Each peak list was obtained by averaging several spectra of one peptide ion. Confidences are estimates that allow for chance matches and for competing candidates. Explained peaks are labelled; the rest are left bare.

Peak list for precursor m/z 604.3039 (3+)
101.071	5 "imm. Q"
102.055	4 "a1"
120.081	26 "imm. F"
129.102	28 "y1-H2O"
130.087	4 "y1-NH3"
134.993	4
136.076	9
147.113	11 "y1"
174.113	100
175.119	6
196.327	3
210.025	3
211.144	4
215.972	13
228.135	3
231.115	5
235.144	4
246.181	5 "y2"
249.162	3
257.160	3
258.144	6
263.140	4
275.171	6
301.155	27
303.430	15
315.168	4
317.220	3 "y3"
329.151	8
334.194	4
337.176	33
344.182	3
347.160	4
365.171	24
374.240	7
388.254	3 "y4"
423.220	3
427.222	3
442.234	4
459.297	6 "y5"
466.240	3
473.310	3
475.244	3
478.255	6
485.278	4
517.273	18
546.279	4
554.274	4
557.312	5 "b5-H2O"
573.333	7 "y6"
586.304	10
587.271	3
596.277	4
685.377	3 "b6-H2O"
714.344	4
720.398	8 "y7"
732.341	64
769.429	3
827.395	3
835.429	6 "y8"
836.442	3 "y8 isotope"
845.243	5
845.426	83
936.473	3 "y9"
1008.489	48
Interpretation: EGIKFQDGTDFNAAAVK
How sure: fairly confident, 90%
PTMs: none
Share of listed intensity explained: 18%
From protein: Glutathione-binding protein GsiB (gsiB, P75797)
Position in protein: 94-110
Protein's organism: Escherichia coli
Order taken from the database: E1-G8

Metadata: Sample origin: Escherichia coli. Fragmentation = HCD.